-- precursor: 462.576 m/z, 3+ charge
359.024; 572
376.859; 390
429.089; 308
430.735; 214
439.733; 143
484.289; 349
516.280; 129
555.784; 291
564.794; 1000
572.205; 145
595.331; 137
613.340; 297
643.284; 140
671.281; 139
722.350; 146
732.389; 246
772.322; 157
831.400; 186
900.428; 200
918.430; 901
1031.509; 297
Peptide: LGSPLSW[Dioxidation]EHVTK, 0.90
Mods: dioxidation on W7
Elemental formula: C62H96N16O20
Fragment assignments: y4 at 484.289, y5 at 613.340, y6 at 831.400, y7 at 918.430, y8 at 1031.509, y9(2+) at 564.794, y9(3+) at 376.859, y5-H2O at 595.331, y7-H2O at 900.428, y9-H2O(2+) at 555.784

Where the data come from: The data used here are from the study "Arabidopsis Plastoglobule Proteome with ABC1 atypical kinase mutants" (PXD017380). Species sampled: Arabidopsis thaliana. The sample: strain: Col-0; time: 2.5 weeks growth; medium: soil, 16 hour photoperiod. Digestion: trypsin. Spectra were acquired on Q Exactive.